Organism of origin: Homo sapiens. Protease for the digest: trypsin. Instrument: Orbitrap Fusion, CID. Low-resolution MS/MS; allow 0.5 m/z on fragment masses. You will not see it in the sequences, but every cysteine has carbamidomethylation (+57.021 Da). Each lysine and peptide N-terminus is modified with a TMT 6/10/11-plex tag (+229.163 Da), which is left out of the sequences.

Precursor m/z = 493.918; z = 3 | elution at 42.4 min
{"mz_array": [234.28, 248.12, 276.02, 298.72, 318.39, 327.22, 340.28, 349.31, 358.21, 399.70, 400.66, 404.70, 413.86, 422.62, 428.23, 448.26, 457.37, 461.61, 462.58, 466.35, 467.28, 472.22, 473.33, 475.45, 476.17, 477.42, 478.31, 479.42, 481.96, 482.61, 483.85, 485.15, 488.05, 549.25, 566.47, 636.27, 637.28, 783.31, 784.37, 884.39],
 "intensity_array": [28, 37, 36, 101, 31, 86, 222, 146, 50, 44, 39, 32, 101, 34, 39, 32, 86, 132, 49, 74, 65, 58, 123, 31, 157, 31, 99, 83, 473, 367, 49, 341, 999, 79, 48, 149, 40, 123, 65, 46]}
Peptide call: QHTTFSAESSR, 99%
Chemical formula: C59[13C]4H99N18[15N]O22; Calculated monoisotopic mass: 1478.7317 Da; Explained intensity: 52%; Bond coverage: 8 of 10; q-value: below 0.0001; Observed mass: 1478.732 Da; Order taken from the database: S9-R11
Fragment matches: 488.05 is precursor-H2O+++, 340.28 is b4-H2O++, 636.27 is y6+, 349.31 is b4++ or y3+, 783.31 is y7+, 413.86 is b5-H2O++, 298.72 is b3++, 478.31 is y4+, 457.37 is b6-H2O++, 549.25 is y5+, 466.35 is b6++, 784.37 is y7+ 13C, 358.21 is b1+, 566.47 is b8++, 884.39 is y8+, 637.28 is y6+ 13C, 248.12 is b2++, 422.62 is b5++